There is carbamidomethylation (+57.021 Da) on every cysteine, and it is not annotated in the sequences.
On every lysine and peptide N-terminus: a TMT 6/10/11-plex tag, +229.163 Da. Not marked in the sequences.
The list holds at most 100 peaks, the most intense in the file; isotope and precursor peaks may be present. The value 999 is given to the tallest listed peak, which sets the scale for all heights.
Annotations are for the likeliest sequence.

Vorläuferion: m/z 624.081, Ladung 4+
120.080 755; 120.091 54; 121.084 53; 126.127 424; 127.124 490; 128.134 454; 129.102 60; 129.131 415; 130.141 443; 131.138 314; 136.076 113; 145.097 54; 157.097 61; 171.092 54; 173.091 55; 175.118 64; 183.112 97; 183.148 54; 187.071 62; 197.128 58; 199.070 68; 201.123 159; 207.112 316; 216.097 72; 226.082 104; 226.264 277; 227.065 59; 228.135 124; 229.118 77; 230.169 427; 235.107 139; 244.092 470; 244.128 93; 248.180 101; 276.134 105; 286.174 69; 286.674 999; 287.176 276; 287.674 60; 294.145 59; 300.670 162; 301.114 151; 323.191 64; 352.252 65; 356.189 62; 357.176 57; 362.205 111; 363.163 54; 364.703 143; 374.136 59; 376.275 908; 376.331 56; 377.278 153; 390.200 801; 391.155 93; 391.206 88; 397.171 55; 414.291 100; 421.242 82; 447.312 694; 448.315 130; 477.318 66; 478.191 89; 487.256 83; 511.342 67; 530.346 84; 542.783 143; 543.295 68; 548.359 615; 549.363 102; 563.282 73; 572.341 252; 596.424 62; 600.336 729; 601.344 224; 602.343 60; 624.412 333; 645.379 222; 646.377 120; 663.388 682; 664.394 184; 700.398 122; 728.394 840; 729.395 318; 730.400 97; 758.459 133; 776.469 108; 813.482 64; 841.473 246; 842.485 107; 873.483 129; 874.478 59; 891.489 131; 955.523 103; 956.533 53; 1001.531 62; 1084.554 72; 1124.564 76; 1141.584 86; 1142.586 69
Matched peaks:
* 120.08 = F immonium
* 121.08 = F immonium M+1
* 126.13 = tag reporter
* 127.12 = tag reporter
* 128.13 = tag reporter
* 129.10 = internal GV-28
* 129.13 = tag reporter
* 130.14 = tag reporter
* 131.14 = tag reporter
* 145.10 = internal TA-28
* 157.10 = internal GV
* 173.09 = internal TA
* 187.07 = internal EG
* 201.12 = internal DL-28
* 207.11 = internal SF-28
* 216.10 = internal NE-28
* 226.08 = internal NE-18
* 228.14 = internal LN
* 229.12 = internal DL
* 230.17 = whole tag
* 235.11 = internal SF
* 244.09 = internal NE
* 244.13 = internal GVS
* 276.13 = internal FQ
* 301.11 = internal NEG
* 323.19 = y4-18^2
* 356.19 = internal QLN
* 357.18 = internal LNE
* 362.21 = a1
* 363.16 = internal SFQ
* 376.28 = y1
* 377.28 = y1 M+1
* 390.20 = b1
* 391.21 = b1 M+1
* 447.31 = y2
* 448.32 = y2 M+1
* 478.19 = internal SFQD
* 487.26 = b2
* 530.35 = y3-18
* 548.36 = y3
* 549.36 = y3 M+1
* 572.34 = a3
* 600.34 = b3
* 601.34 = b3 M+1
* 602.34 = b3 M+2
* 645.38 = y4-18
* 646.38 = y4-18 M+1
* 663.39 = y4
* 664.39 = y4 M+1
* 700.40 = a4
* 728.39 = b4
* 729.40 = b4 M+1
* 730.40 = b4 M+2
* 758.46 = y5-18
* 776.47 = y5
* 813.48 = a5
* 841.47 = b5
* 873.48 = y6-18
* 891.49 = y6
* 955.52 = b6
* 956.53 = b6 M+1
* 1084.55 = b7
* 1124.56 = b8-17
* 1141.58 = b8
* 1142.59 = b8 M+1
Possible identities:
  CPIQLNEGVSFQDLDTAK (99%)
Modified residues: only the fixed ones; Calculated monoisotopic mass: 2492.2987 Da; Backbone bonds with an ion: 14 of 17; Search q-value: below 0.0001; From protein: RAB7A-interacting MON1-CCZ1 complex subunit 1 (RIMOC1, A6NDU8); Position in protein: 179-196; Protein's organism: Homo sapiens; Order not fixed by the main ion series: V9-Q12

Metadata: Species of origin: Homo sapiens. Proteins were cut into peptides with trypsin. Instrument and fragmentation method: Orbitrap Fusion, HCD.